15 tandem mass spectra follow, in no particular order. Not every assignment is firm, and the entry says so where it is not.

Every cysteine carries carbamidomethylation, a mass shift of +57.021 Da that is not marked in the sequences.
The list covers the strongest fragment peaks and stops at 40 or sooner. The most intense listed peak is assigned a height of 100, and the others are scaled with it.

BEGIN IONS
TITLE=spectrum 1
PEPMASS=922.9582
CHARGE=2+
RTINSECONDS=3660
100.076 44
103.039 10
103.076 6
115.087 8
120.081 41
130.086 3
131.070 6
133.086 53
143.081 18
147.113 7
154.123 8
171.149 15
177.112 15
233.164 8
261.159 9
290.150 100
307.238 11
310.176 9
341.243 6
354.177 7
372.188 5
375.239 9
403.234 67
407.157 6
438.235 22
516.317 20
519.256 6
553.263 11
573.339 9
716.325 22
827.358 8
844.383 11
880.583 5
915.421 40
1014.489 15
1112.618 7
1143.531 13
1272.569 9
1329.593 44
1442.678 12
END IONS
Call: LLQETM[Oxidation]YM[Oxidation]TVSIIDR 40% or FPEEAAAEGGGAGLAGGRAR picked at isotope +1 20%
Annotated peaks under the best match:
y(2)	290.15
y(3)	403.23
y(4)	516.32
b(9)	1143.53
b(11)	1329.59
b(12)	1442.68

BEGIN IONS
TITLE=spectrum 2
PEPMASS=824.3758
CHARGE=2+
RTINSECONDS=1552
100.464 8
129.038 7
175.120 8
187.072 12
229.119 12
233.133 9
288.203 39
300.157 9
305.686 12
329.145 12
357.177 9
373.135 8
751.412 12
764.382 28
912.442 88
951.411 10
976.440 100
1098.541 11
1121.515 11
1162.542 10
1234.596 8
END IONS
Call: GEIDASVPEM[Oxidation]EADLR 90%
Annotated peaks:
y(1)	175.12
b(2)	187.07
internal ID	229.12
y(2)	288.20
b(3)	300.16
y(8)-CH4SO	912.44
y(8)	976.44
y(10)-CH4SO	1098.54
y(10)	1162.54

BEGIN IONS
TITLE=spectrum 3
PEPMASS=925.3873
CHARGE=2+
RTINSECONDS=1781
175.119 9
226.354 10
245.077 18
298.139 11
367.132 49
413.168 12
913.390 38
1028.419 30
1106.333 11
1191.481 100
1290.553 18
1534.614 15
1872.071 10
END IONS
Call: DSIDEVYDTEEYSER 90%
Annotated peaks:
y(1)	175.12
internal DE	245.08
b(3)-H2O	298.14
b(4)-H2O	413.17
y(7)	913.39
y(8)	1028.42
y(9)	1191.48
y(10)	1290.55
y(12)	1534.61

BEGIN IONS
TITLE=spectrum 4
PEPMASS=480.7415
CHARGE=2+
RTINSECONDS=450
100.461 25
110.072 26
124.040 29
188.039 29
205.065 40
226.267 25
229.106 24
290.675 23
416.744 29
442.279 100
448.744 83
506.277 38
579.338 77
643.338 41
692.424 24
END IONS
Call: GM[Oxidation]LHALM[Oxidation]R 90%
Annotated peaks:
H immonium	110.07
b(2)	205.07
y(4)-CH4SO	442.28
p-CH4SO++	448.74
y(4)	506.28
y(5)-CH4SO	579.34
y(5)	643.34
y(6)-CH4SO	692.42

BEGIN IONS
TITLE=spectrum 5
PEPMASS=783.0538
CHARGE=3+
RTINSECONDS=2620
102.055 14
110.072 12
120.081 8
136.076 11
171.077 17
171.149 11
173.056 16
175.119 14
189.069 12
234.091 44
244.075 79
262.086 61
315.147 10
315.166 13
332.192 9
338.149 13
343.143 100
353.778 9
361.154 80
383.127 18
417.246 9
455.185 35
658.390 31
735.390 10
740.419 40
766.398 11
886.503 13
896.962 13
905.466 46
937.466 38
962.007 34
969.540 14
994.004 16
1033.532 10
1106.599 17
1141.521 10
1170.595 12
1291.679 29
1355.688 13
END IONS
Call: CTVIGGSGFLGQHM[Oxidation]VEQLLER 99%
Annotated peaks:
E immonium	102.06
H immonium	110.07
F immonium	120.08
y(1)	175.12
a(2)	234.09
b(2)-H2O	244.08
b(2)	262.09
internal IGGS	315.17
b(3)-H2O	343.14
b(3)	361.15
y(3)	417.25
y(5)	658.39
y(7)	886.50
y(17)-CH4SO++	905.47
y(17)++	937.47
y(18)-CH4SO++	962.01
y(8)-CH4SO	969.54
y(18)++	994.00
y(8)	1033.53
y(9)-CH4SO	1106.60
y(9)	1170.60
y(11)-CH4SO	1291.68

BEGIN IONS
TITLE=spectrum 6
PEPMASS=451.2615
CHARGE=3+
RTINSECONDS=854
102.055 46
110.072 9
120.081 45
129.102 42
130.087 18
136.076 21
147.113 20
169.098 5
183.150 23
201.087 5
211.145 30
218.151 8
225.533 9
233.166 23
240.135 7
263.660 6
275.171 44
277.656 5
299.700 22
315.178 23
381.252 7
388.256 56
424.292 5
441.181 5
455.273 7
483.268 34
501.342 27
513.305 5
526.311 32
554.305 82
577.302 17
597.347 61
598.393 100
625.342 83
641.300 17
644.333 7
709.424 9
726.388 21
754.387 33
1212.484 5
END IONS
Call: ASRPAAAEPLLGAK 99%
Annotated peaks:
E immonium	102.06
y(1)-H2O	129.10
y(1)-NH3	130.09
y(1)	147.11
internal PA	169.10
internal PL-CO	183.15
internal AE	201.09
internal PL	211.15
y(2)	218.15
internal PAA	240.14
y(3)	275.17
b(6)++	277.66
y(6)++	299.70
b(3)	315.18
internal PLLG	381.25
y(4)	388.26
a(5)	455.27
b(5)	483.27
y(5)	501.34
a(6)	526.31
b(6)	554.31
a(7)	597.35
y(6)	598.39
b(7)	625.34
y(7)-H2O	709.42
a(8)	726.39
b(8)	754.39

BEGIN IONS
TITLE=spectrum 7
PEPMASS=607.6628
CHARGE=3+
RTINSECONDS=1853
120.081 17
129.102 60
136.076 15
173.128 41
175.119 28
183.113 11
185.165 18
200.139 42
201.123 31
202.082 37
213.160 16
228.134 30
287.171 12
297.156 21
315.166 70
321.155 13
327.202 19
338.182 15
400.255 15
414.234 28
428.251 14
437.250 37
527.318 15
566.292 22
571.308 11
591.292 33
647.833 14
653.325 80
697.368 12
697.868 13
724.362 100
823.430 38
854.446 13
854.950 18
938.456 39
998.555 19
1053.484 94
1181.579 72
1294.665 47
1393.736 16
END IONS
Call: ISNIVIKDDVASEVYR 99%
Annotated peaks:
Y immonium	136.08
a(2)	173.13
y(1)	175.12
b(2)-H2O	183.11
internal IV-CO	185.17
internal NI-CO	200.14
b(2)	201.12
internal SN	202.08
internal IV	213.16
internal NI	228.13
a(3)	287.17
b(3)-H2O	297.16
b(3)	315.17
y(2)-NH3	321.16
internal NIV	327.20
y(2)	338.18
a(4)	400.26
internal SNIV	414.23
b(4)	428.25
y(3)	437.25
b(5)	527.32
y(4)	566.29
y(10)++	591.29
y(11)++	647.83
y(5)	653.33
y(12)++	697.37
y(12)++ isotope	697.87
y(6)	724.36
y(7)	823.43
y(15)++	854.45
y(15)++ isotope	854.95
y(8)	938.46
b(9)	998.56
y(9)	1053.48
y(10)	1181.58
y(11)	1294.67
y(12)	1393.74

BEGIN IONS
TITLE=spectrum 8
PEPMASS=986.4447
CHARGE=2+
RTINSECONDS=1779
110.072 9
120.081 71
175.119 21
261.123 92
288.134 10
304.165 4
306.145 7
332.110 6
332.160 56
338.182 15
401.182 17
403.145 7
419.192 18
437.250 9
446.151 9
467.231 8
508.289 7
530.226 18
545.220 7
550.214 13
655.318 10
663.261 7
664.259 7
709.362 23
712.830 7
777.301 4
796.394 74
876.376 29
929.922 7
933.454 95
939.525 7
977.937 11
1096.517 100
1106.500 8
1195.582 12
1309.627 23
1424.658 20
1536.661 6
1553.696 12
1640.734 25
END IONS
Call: [Acetyl]-AFASEDNVYHSSNAVYR 99%
Annotated peaks:
H immonium	110.07
F immonium	120.08
y(1)	175.12
b(2)	261.12
internal FAS-H2O	288.13
a(3)	304.17
internal FAS	306.15
internal SED	332.11
b(3)	332.16
y(2)	338.18
b(4)-H2O	401.18
internal ASED	403.15
b(4)	419.19
y(3)	437.25
internal SEDN	446.15
y(8)++	467.23
y(4)	508.29
b(5)-H2O	530.23
y(11)++	655.32
b(6)	663.26
y(6)	709.36
y(12)++	712.83
b(7)	777.30
y(7)	796.39
b(8)	876.38
y(16)++	929.92
y(8)	933.45
p-NH3++	977.94
y(9)	1096.52
y(10)	1195.58
y(11)	1309.63
y(12)	1424.66
y(13)-NH3	1536.66
y(13)	1553.70
y(14)	1640.73

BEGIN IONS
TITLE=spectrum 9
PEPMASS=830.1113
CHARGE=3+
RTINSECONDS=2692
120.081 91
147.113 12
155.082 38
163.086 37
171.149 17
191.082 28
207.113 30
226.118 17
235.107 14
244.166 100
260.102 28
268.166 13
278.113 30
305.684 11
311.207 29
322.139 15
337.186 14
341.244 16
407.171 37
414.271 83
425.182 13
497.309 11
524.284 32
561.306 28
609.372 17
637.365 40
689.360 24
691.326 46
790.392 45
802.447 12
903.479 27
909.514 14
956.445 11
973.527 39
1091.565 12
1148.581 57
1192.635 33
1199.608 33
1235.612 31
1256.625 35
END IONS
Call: GPAIGGALPGISIQGPEGNLQM[Oxidation]PGIK 90%
Annotated peaks:
y(1)	147.11
b(2)	155.08
b(3)	226.12
internal LPG	268.17
y(4)	414.27
y(5)-CH4SO	497.31
b(7)	524.28
y(5)	561.31
a(8)	609.37
b(8)	637.37
y(6)	689.36
y(7)	802.45
y(9)-CH4SO	909.51
y(12)-CH4SO	1192.64
y(11)	1199.61
y(12)	1256.63

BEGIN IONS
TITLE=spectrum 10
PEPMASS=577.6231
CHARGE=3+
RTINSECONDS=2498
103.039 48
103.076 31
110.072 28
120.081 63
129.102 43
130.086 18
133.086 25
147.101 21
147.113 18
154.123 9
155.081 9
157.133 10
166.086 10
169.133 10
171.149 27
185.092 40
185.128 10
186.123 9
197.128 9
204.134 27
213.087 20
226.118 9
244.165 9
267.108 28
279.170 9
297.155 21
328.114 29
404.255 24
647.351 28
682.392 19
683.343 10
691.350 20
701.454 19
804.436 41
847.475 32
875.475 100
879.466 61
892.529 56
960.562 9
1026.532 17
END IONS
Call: DPDINM[Oxidation]HPLFFALGK 90%
Annotated peaks:
H immonium	110.07
F immonium	120.08
y(1)-H2O	129.10
y(1)-NH3	130.09
y(1)	147.11
a(2)	185.09
y(2)-H2O	186.12
y(2)	204.13
b(2)	213.09
b(3)	328.11
y(6)	682.39
y(8)	892.53

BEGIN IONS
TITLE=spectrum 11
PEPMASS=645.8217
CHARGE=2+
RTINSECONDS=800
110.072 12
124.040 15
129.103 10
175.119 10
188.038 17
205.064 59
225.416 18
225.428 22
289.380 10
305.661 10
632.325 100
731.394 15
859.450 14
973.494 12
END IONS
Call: GM[Oxidation]LNGAVPSEATK 90%
Annotated peaks:
y(1)-H2O	129.10
b(2)	205.06
y(6)	632.33
y(7)	731.39
y(9)	859.45
y(10)	973.49

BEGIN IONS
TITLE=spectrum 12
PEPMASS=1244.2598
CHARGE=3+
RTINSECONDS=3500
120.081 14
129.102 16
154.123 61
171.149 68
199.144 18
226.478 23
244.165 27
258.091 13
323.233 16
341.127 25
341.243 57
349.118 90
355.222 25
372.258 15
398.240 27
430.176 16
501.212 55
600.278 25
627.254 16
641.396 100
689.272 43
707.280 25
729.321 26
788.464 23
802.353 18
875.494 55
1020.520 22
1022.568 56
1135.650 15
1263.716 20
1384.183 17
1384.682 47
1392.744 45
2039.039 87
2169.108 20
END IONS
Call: NSM[Oxidation]WATLGSPCTAAVEPDFSSIEQLFSFPTAKPK 90%
Annotated peaks:
F immonium	120.08
y(1)-H2O	129.10
y(2)	244.17
internal PC	258.09
b(3)	349.12
y(3)	372.26
internal PTAK	398.24
internal PCTA	430.18
internal PCTAA	501.21
internal PCTAAV	600.28
y(6)	641.40
b(6)-H2O	689.27
b(6)	707.28
y(7)	788.46
b(7)-H2O	802.35
y(8)	875.49
y(9)	1022.57
y(10)	1135.65
y(11)	1263.72
y(25)++	1384.18
y(25)++ isotope	1384.68
y(12)	1392.74
y(18)	2039.04

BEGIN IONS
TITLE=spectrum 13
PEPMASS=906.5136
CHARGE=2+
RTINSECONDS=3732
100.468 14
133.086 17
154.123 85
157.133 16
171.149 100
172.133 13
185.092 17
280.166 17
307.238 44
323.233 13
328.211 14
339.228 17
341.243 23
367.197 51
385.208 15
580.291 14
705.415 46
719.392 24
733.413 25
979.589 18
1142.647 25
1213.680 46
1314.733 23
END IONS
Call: SPVTLTAYIVTSVLGYK 90%
Annotated peaks:
b(2)	185.09
y(3)	367.20
b(4)	385.21
y(9)	979.59
y(10)	1142.65
y(11)	1213.68
y(12)	1314.73

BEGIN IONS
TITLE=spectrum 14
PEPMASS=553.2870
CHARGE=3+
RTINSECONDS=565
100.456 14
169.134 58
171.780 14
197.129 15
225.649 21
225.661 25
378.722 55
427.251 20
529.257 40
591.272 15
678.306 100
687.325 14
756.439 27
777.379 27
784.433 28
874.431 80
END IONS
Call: RLDKDGVPVSSEAER 90%
Annotated peaks:
internal VP-CO	169.13
internal VP	197.13
y(5)	591.27
y(6)	678.31
a(7)	756.44
y(7)	777.38
b(7)	784.43
y(8)	874.43

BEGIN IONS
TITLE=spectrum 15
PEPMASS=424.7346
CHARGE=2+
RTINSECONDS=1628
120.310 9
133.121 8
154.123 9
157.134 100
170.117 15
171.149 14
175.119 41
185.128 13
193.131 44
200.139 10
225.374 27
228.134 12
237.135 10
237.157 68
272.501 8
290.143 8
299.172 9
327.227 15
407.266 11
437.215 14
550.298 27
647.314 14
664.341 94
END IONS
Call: ALNIFDR 99%
Annotated peaks:
a(2)	157.13
y(1)	175.12
b(2)	185.13
internal LN-CO	200.14
internal LN	228.13
y(2)	290.14
b(3)	299.17
y(3)	437.22
y(4)	550.30
y(5)-NH3	647.31
y(5)	664.34

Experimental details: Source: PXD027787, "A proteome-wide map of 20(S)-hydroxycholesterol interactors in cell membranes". Origin (species): Mus musculus. Cleaved with trypsin. The fragments were produced by HCD.